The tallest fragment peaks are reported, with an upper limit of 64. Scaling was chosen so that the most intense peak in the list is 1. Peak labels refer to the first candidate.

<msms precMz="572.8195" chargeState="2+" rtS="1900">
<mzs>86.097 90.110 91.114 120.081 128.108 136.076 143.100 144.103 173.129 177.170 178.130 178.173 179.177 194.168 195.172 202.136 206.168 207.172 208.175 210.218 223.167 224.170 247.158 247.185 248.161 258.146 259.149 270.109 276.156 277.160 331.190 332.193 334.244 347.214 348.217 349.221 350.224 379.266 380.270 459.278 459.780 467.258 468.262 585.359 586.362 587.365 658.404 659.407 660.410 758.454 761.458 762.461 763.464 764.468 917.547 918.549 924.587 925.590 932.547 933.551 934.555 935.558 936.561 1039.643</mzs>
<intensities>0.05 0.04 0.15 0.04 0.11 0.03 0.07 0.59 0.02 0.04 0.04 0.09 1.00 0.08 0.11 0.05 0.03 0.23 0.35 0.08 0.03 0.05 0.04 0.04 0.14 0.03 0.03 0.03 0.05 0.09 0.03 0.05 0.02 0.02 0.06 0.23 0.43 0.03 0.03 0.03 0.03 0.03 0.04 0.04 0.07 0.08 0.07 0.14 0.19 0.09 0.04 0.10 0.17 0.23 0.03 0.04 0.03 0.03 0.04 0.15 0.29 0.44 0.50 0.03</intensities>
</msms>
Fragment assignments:
586.36,y5+
86.10,L/I immonium
270.11,b3-H2O+
Sequence: ESASIAIQVAR (confidence 0.60)
Neutral mass: 1143.624 Da

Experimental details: The sample: organism: mouse cecal microbiota; treatment: 100% U-13C glucose labelling; medium: deoxygenated M9 medium with 0.3 g/L sodium thioglycolate; setting: anaerobic incubation. The protease used was trypsin. Run on Orbitrap Fusion Lumos, fragmented with HCD.